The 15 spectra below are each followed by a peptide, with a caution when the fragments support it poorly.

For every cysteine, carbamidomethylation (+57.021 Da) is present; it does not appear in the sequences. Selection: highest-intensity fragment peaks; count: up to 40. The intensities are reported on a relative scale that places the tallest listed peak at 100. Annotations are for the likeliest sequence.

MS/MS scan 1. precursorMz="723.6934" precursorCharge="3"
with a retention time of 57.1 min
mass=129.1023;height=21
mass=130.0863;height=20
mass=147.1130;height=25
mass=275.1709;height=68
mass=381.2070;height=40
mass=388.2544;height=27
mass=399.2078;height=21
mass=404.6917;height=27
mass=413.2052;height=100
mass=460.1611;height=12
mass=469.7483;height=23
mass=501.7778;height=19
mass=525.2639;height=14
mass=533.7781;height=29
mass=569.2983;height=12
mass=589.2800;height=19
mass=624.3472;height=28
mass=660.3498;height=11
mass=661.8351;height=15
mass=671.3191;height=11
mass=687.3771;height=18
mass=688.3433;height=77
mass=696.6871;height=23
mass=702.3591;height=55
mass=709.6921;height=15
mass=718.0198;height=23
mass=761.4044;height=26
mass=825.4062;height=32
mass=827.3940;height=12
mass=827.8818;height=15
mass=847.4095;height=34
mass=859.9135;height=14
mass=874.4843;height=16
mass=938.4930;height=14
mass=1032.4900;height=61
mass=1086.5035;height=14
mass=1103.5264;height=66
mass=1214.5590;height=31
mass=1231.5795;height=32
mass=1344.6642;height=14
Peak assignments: -
Peptide matches: no peptide assigned

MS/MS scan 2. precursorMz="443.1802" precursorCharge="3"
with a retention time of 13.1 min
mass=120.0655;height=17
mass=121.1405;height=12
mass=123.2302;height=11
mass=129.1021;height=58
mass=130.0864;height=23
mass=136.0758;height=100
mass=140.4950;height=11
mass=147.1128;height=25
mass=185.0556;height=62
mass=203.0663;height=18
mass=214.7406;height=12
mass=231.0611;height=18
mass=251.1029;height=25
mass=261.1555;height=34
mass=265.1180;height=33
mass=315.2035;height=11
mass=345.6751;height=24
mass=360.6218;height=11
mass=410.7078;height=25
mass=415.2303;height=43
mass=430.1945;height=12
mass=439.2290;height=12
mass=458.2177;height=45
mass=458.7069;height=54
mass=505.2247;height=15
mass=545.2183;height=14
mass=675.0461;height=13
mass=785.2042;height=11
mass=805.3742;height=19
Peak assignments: 136.0758 [imm Y], 129.1021 [y1-H2O], 458.7069 [y8-H2O 2+], 261.1555 [y2], 147.1128 [y1], 345.6751 [y6 2+], 130.0864 [y1-NH3], 805.3742 [y7], 203.0663 [a2], 231.0611 [b2], 505.2247 [y4], 430.1945 [int EDGK]
Peptide matches:
- DDYEDGKEDNK (95%)

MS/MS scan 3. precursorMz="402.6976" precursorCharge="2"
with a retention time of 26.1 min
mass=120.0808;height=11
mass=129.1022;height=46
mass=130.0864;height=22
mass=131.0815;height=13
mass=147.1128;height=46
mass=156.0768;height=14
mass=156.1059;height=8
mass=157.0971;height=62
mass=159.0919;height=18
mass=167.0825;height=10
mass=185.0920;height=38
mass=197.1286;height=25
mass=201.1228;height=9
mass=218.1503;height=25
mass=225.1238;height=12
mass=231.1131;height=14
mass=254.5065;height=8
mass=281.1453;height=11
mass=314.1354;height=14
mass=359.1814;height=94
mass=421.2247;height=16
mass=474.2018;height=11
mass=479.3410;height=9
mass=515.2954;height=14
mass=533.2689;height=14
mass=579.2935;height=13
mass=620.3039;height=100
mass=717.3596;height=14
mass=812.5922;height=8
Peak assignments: 620.3039 [y5], 359.1814 [y6 2+], 157.0971 [a2], 129.1022 [y1-H2O], 147.1128 [y1], 185.0920 [b2], 218.1503 [y2], 130.0864 [y1-NH3], 159.0919 [imm W], 533.2689 [y4], 717.3596 [y6], 314.1354 [int PSE], 474.2018 [int SEWA], 167.0825 [b2-H2O], 201.1228 [y2-NH3]
Peptide matches:
- SPSEWAK (90%)

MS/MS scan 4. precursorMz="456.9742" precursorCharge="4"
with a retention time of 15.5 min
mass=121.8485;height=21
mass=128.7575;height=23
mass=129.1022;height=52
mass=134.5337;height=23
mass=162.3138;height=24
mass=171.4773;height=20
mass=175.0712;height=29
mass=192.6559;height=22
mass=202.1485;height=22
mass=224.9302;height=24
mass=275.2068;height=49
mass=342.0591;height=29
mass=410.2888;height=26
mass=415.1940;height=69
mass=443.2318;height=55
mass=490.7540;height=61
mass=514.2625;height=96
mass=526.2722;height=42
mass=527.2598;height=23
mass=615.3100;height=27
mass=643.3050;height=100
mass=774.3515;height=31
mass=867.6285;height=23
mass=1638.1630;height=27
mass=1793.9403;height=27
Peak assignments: -
Peptide matches: unassigned

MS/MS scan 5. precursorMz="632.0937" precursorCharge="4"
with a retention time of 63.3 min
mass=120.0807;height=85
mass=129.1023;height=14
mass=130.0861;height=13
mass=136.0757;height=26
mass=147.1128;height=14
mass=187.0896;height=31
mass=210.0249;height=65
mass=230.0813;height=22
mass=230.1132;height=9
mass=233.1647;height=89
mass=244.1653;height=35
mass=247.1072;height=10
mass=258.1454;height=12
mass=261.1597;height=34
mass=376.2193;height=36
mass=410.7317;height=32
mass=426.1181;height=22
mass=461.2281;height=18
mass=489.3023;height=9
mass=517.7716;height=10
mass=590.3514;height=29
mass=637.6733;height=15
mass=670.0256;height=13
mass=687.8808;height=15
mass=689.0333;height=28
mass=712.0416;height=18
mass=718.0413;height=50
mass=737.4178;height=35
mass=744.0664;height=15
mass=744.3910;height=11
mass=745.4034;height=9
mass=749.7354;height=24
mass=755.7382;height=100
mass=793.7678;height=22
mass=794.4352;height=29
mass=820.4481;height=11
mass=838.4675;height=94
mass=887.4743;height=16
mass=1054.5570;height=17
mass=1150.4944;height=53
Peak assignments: -
Peptide matches: no confident match

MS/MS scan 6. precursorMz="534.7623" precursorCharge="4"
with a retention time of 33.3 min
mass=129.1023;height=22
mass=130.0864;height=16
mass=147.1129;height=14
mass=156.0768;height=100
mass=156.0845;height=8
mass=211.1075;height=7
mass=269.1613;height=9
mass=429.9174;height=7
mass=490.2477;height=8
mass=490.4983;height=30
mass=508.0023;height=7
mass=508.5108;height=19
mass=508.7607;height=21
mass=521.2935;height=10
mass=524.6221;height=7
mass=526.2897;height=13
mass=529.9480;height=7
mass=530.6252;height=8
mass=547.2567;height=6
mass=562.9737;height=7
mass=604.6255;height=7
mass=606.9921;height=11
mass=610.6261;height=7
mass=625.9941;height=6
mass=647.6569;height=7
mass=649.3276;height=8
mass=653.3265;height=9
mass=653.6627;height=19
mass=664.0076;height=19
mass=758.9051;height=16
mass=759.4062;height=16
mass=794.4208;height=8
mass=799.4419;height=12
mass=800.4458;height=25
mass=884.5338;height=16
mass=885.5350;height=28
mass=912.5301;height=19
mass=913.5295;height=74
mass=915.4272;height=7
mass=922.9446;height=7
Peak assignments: -
Peptide matches: unknown

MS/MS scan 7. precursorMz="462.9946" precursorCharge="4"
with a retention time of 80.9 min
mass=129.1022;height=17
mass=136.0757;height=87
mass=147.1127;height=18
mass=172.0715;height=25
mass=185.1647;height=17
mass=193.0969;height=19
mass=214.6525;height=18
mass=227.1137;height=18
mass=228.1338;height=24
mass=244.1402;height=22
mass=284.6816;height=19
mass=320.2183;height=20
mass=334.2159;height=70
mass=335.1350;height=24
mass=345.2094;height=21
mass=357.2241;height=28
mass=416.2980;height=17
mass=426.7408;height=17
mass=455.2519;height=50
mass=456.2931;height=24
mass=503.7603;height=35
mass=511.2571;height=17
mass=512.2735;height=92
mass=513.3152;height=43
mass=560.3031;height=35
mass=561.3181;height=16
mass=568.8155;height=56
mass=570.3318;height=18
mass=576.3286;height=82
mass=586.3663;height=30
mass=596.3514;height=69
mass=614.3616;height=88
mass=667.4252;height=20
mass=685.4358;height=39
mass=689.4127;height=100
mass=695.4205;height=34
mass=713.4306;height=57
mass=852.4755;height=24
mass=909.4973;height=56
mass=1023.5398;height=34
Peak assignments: -
Peptide matches: unassigned

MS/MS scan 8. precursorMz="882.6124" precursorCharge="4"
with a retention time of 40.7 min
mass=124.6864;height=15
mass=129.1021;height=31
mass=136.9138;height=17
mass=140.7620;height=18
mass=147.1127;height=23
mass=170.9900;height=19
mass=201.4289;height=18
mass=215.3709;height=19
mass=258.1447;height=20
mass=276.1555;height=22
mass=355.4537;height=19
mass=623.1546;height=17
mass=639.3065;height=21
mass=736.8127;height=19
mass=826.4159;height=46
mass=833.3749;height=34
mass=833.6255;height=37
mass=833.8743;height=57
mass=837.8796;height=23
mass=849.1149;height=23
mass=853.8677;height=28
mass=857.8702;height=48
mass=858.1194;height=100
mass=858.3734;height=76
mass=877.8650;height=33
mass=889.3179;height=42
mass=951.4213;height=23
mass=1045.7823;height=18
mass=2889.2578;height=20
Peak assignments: -
Peptide matches: no peptide assigned

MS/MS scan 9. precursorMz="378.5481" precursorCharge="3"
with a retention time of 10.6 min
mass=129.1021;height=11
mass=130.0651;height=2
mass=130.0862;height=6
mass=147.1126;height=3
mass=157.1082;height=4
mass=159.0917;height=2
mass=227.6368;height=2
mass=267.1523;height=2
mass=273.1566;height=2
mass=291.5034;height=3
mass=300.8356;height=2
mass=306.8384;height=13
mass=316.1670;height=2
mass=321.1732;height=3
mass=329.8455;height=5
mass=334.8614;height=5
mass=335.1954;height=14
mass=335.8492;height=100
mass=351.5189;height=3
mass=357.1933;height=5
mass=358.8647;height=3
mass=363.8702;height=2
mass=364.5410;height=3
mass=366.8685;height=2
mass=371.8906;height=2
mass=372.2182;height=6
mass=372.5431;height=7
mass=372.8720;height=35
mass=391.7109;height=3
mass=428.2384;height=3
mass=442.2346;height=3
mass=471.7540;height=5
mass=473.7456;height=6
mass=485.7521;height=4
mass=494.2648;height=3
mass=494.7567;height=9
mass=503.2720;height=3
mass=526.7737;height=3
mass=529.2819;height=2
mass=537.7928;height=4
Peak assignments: -
Peptide matches: no confident match

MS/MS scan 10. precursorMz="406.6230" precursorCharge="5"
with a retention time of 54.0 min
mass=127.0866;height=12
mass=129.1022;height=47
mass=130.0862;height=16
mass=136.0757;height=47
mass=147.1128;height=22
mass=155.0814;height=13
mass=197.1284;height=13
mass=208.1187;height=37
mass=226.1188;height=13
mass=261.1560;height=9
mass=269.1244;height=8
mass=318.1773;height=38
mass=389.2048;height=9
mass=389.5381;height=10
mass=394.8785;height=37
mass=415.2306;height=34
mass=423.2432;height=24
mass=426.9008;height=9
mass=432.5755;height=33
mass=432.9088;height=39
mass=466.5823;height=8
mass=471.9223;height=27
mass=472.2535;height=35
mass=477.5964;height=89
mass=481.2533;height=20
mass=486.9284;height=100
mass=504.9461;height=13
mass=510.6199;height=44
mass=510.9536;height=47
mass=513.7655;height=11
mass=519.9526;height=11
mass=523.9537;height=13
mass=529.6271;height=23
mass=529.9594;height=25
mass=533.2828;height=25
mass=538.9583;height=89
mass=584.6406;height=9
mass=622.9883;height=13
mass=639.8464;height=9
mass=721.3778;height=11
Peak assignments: 486.9284 [b11 3+], 538.9583 [b13 3+], 129.1022 [y1-H2O], 136.0757 [imm Y], 432.9088 [b10 3+ isotope], 318.1773 [y3], 394.8785 [b9 3+], 208.1187 [y4 2+], 472.2535 [y5], 415.2306 [y4], 432.5755 [b10 3+], 147.1128 [y1], 130.0862 [y1-NH3], 155.0814 [int GP], 127.0866 [int GP-CO], 721.3778 [b11-NH3 2+], 513.7655 [b8 2+], 519.9526 [b12 3+], 261.1560 [y2], 639.8464 [b10-NH3 2+], 269.1244 [int PGN]
Peptide matches:
- QRNIRGWDRLYVGPGNK (98%)

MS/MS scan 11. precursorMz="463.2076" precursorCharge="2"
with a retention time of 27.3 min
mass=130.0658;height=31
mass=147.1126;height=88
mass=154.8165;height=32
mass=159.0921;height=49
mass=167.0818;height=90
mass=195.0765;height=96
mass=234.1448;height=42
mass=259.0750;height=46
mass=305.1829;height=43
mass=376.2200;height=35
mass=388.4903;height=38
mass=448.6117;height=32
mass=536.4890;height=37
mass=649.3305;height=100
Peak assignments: 649.3305 [y6], 147.1126 [y1], 159.0921 [imm W], 259.0750 [b2-H2O], 305.1829 [y3], 234.1448 [y2], 376.2200 [y4]
Peptide matches:
- EM[Oxidation]WSAASK (98%)

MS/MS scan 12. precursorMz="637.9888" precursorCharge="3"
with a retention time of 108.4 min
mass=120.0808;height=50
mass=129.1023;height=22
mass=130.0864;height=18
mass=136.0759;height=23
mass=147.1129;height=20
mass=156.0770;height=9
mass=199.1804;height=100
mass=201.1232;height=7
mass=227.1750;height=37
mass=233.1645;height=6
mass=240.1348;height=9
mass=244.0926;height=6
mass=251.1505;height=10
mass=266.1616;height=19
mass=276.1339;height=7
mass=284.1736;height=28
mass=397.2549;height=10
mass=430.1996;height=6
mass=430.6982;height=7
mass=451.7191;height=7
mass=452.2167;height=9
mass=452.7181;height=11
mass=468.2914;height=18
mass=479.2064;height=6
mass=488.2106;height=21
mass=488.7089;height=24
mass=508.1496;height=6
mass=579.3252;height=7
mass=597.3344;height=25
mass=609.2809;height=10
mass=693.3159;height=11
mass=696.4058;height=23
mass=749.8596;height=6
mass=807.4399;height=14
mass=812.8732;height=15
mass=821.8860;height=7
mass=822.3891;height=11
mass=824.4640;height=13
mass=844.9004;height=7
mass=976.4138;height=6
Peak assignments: -
Peptide matches: unknown

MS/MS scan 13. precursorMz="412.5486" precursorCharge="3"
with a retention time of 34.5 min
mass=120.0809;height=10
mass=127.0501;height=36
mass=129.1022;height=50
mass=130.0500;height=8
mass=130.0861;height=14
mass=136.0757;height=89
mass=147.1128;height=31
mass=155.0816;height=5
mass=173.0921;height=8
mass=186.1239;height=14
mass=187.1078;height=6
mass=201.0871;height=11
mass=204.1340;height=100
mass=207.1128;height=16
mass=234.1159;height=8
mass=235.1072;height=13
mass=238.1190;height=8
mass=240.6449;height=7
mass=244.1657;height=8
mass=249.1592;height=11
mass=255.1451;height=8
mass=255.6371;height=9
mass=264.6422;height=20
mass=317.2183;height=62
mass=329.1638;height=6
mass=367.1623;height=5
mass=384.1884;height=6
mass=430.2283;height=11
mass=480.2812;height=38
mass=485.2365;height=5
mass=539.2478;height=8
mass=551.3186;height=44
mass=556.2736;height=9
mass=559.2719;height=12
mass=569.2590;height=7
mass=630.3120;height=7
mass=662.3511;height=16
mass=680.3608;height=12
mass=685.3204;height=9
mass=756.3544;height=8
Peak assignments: -
Peptide matches: no confident match

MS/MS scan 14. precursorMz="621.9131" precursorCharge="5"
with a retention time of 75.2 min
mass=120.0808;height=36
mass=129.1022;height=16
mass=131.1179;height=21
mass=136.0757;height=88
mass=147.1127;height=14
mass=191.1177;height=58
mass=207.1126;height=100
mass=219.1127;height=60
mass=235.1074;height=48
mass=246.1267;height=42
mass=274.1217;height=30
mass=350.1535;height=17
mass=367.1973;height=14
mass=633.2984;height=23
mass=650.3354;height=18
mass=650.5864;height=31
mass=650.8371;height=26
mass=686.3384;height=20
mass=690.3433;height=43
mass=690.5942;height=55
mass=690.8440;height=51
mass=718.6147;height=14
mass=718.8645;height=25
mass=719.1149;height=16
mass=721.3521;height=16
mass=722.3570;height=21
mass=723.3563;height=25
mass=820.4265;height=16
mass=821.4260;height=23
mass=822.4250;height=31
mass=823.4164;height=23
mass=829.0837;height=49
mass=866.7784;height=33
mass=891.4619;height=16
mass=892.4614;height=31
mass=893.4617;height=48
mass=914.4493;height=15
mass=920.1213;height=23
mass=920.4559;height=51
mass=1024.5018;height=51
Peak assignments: 207.1126 [a2], 136.0757 [imm Y], 920.4559 [y24 3+ isotope], 829.0837 [y22 3+], 235.1074 [b2], 866.7784 [y23 3+], 920.1213 [y24 3+], 633.2984 [y5], 129.1022 [y1-H2O], 147.1127 [y1], 367.1973 [y3]
Peptide matches:
- AYLCISCAEAARRLNLPSQQAVHEYGK (90%)

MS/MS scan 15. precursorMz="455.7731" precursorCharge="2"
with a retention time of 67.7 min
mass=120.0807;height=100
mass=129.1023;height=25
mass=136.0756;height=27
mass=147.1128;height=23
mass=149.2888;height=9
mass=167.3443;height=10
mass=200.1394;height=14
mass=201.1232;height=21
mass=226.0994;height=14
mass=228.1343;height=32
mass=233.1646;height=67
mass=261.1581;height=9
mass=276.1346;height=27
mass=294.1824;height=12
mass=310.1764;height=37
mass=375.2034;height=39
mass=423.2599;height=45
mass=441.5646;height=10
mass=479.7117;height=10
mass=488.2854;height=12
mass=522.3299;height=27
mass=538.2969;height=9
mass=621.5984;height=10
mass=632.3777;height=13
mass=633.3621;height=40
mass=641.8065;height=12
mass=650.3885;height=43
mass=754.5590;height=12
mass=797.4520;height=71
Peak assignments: 120.0807 [imm F], 797.4520 [y6], 233.1646 [a2], 423.2599 [y3], 650.3885 [y5], 633.3621 [y5-NH3], 375.2034 [int FQV], 310.1764 [y2], 228.1343 [int QV], 276.1346 [int FQ], 136.0756 [imm Y], 522.3299 [y4], 129.1023 [y1-H2O], 147.1128 [y1], 200.1394 [int QV-CO], 488.2854 [b4], 261.1581 [b2]
Peptide matches:
- IFQVLYK (98%)

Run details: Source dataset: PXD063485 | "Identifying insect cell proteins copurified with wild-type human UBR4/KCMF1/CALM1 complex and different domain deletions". The sample under study is from Trichoplusia ni. Sample conditions: strain: High Five cells; material: purified recombinant human UBR4/KCMF1/CALM1 complex with copurified insect proteins; extract: HisTrap affinity and size-exclusion purification. The digestion used trypsin. The mass spectrometer used was Orbitrap Exploris 480, with HCD as the fragmentation method.